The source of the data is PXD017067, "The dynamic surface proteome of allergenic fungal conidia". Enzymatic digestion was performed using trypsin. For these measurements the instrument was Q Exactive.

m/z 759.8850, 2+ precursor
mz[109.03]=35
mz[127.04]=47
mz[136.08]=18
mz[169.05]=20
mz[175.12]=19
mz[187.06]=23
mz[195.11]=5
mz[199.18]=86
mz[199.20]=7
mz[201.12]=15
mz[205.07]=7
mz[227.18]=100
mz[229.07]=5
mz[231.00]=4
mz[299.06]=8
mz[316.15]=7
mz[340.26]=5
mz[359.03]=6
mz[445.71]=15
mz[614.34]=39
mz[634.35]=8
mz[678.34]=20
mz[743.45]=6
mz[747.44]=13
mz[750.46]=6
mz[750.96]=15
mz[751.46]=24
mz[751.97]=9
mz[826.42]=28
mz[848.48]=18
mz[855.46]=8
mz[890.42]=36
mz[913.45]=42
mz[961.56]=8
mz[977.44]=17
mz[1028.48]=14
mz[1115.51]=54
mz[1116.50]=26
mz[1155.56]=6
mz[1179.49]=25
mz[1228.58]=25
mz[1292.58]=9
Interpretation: LLISDSPDGM(+15.99)IWR (confidence 98%)
Mods: oxidation on M10
Molecular formula: C67H107N17O21S
Error: +0.4 ppm
Share of listed intensity explained: 58%
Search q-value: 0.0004
Protein: SMP-30/Gluconolactonase/LRE-like region domain-containing protein (AFUA_8G01980, Q4WBE2)
Location: 258-270
Peaks accounted for:
m/z 175.12: y1
m/z 199.18: a2
m/z 227.18: b2
m/z 316.15: internal ISD
m/z 340.26: b3
m/z 445.71: y7^2
m/z 614.34: y5-64
m/z 678.34: y5
m/z 826.42: y7-64
m/z 890.42: y7
m/z 913.45: y8-64
m/z 977.44: y8
m/z 1028.48: y9-64
m/z 1115.51: y10-64
m/z 1179.49: y10
m/z 1292.58: y11